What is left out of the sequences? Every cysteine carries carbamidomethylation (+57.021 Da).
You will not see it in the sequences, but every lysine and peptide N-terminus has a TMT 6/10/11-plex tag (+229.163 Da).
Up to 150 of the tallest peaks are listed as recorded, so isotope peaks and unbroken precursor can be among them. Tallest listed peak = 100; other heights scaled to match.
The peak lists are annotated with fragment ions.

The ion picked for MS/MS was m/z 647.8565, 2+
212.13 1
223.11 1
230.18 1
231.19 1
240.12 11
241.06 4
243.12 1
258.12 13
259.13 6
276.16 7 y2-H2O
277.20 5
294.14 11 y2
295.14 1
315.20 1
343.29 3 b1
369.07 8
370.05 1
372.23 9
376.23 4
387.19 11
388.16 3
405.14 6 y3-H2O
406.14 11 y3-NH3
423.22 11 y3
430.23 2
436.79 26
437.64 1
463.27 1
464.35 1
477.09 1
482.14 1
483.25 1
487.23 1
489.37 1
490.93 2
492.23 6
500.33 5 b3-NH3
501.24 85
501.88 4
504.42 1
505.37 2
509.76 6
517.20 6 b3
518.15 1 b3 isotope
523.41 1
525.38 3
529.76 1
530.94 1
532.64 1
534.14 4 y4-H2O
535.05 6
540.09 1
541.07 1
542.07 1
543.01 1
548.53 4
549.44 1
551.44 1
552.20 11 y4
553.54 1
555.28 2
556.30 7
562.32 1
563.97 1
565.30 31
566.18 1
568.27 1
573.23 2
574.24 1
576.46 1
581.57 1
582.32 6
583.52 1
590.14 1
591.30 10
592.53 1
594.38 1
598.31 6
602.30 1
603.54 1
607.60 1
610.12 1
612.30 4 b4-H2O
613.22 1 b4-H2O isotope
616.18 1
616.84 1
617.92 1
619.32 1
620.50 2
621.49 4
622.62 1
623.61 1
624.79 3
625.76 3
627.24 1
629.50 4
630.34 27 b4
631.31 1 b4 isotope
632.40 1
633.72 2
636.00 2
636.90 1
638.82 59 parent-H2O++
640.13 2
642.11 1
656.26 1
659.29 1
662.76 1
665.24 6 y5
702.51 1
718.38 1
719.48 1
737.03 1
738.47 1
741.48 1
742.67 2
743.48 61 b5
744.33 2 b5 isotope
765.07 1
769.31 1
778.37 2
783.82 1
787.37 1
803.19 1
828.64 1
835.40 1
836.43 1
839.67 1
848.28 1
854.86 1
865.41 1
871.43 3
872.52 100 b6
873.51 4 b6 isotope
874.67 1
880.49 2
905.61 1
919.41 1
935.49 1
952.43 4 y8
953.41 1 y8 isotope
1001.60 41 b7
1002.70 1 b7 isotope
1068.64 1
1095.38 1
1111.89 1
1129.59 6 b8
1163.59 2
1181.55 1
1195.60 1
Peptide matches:
#1 ISSLLEEQF 99%
Modifications: only the fixed ones
Monoisotopic mass: 1293.7019 Da
Explained intensity: 51%
Bond coverage: 7 of 8
Neutral mass: 1293.698 Da
Termini: one end was not made by the enzyme
Stretches of unproven order: none

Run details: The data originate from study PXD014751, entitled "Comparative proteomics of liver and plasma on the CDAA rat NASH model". The sample was obtained from Rattus norvegicus. For digestion, trypsin was used. Fragmentation: CID; instrument: Orbitrap Fusion Lumos. MS2 resolution: low (0.5 m/z tolerance).